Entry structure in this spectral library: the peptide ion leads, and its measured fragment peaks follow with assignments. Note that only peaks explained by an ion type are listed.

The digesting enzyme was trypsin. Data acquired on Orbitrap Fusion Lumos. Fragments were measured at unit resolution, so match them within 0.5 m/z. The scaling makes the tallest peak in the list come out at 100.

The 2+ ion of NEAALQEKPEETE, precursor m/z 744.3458
#1 [148.2, 16] [y1]
#2 [216.2, 35] [a2]
#3 [226.2, 21] [b2-H2O]
#4 [231.3, 6] [y2-H2O]
#5 [244.2, 100] [b2]
#6 [249.2, 23] [y2]
#7 [297.3, 7] [b3-H2O]
#8 [298.3, 15] [b3-NH3]
#9 [315.3, 86] [b3]
#10 [368.3, 15] [b4-H2O]
#11 [369.3, 17] [b4-NH3]
#12 [386.3, 59] [b4]
#13 [481.3, 8] [b5-H2O]
#14 [499.4, 22] [b5]
#15 [586.3, 11] [y5-H2O]
#16 [604.3, 42] [y5]
#17 [605.4, 4] [y5 iso1]
#18 [714.4, 8] [y6-H2O]
#19 [732.5, 26] [y6]
#20 [843.5, 7] [y7-H2O]
#21 [861.4, 15] [y7]
#22 [972.5, 17] [y8-NH3]
#23 [989.5, 10] [y8]
#24 [1102.6, 15] [y9]
#25 [1173.6, 9] [y10]
#26 [1244.7, 6] [y11]
P(correct): 99%

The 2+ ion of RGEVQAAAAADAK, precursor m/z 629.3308
#1 [129.2, 38] [a1]
#2 [147.2, 42] [y1]
#3 [186.2, 9] [a2]
#4 [200.2, 19] [y2-H2O]
#5 [218.3, 91] [y2]
#6 [315.4, 9] [a3 or y3-H2O]
#7 [333.3, 22] [y3]
#8 [343.3, 17] [b3]
#9 [392.4, 32] [b8++]
#10 [404.3, 15] [y4]
#11 [442.4, 5] [b4]
#12 [475.4, 9] [y5]
#13 [546.4, 7] [y6]
#14 [570.4, 9] [b5]
#15 [599.5, 6] [y7-H2O]
#16 [620.8, 34] [precursor-H2O++]
#17 [641.4, 13] [b6]
#18 [684.5, 6] [a7]
#19 [712.5, 23] [b7]
#20 [755.6, 6] [a8]
#21 [783.5, 28] [b8]
#22 [826.6, 9] [a9]
#23 [854.6, 21] [b9]
#24 [897.6, 10] [y10-H2O or a10]
#25 [925.6, 20] [b10]
#26 [1023.6, 6] [b11-NH3]
#27 [1040.6, 100] [b11]
#28 [1041.6, 15] [b11 iso1]
#29 [1111.6, 21] [b12]
P(correct): 99%

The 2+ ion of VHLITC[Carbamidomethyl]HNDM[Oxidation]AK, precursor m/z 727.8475
#1 [110.1, 26] [immonium H]
#2 [129.2, 8] [y1-H2O]
#3 [147.1, 6] [y1]
#4 [209.3, 22] [a2]
#5 [218.1, 5] [y2]
#6 [220.2, 26] [b2-NH3]
#7 [237.2, 100] [b2]
#8 [350.2, 70] [b3]
#9 [365.2, 10] [y3]
#10 [463.3, 9] [b4]
#11 [546.3, 5] [b5-H2O]
#12 [564.4, 6] [b5]
#13 [594.3, 9] [y5]
#14 [609.8, 8] [y10++]
#15 [678.4, 21] [y11++]
#16 [706.4, 5] [b6-H2O]
#17 [731.4, 10] [y6]
#18 [891.4, 10] [y7]
#19 [992.4, 20] [y8]
#20 [993.3, 5] [y8 iso1]
#21 [1105.6, 14] [y9]
#22 [1218.6, 13] [y10]
P(correct): 99%

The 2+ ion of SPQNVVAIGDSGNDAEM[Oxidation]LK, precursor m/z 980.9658
#1 [147.2, 11] [y1]
#2 [157.2, 26] [a2]
#3 [185.1, 24] [b2]
#4 [295.2, 31] [b3-H2O]
#5 [313.2, 33] [b3]
#6 [399.2, 19] [a4]
#7 [407.2, 31] [y3]
#8 [409.3, 10] [b4-H2O]
#9 [410.2, 30] [b4-NH3]
#10 [427.2, 93] [b4]
#11 [498.3, 53] [a5]
#12 [508.3, 20] [b5-H2O]
#13 [509.3, 51] [b5-NH3]
#14 [510.3, 21] [b5-NH3 iso1]
#15 [526.3, 100] [b5]
#16 [527.3, 41] [b5 iso1]
#17 [536.3, 22] [y4]
#18 [590.3, 12] [y5-NH3]
#19 [597.3, 18] [a6]
#20 [607.3, 39] [y5]
#21 [625.3, 26] [b6]
#22 [678.4, 13] [b7-H2O]
#23 [679.3, 21] [b7-NH3]
#24 [696.3, 23] [b7]
#25 [697.3, 13] [b7 iso1]
#26 [722.4, 15] [y6]
#27 [893.4, 15] [y8]
#28 [963.5, 10] [b10-H2O]
#29 [1152.5, 33] [y11]
#30 [1265.5, 9] [y12]
#31 [1336.7, 10] [y13 or b14-H2O]
#32 [1337.6, 20] [b14-NH3]
P(correct): 99%

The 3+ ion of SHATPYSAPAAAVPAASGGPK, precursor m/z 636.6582
#1 [129.1, 11] [y1-H2O]
#2 [136.1, 4] [immonium Y]
#3 [147.1, 4] [y1]
#4 [197.2, 4] [a2]
#5 [225.2, 6] [b2]
#6 [244.2, 8] [y2]
#7 [296.2, 4] [b3]
#8 [301.2, 4] [y3]
#9 [342.9, 31] [y8++]
#10 [358.2, 7] [y4]
#11 [397.2, 8] [b4]
#12 [408.4, 9] [b8++]
#13 [445.3, 6] [y5]
#14 [456.9, 19] [b9++]
#15 [492.5, 20] [b10++]
#16 [516.3, 10] [y6]
#17 [527.7, 11] [b11++]
#18 [563.6, 10] [b12++]
#19 [570.3, 4] [y7-NH3]
#20 [587.3, 12] [y7]
#21 [608.0, 13] [y20+++]
#22 [684.4, 100] [y8]
#23 [685.4, 37] [y8 iso1]
#24 [744.4, 4] [b7]
#25 [783.5, 11] [y9]
#26 [784.4, 5] [y9 iso1]
#27 [797.4, 12] [b8-H2O]
#28 [798.4, 6] [b8-H2O iso1]
#29 [815.4, 25] [b8]
#30 [816.4, 16] [b8 iso1]
#31 [854.5, 8] [y10]
#32 [855.6, 5] [y10 iso1]
#33 [925.6, 6] [y11]
#34 [983.5, 4] [b10]
#35 [1125.5, 7] [b12]
P(correct): 98%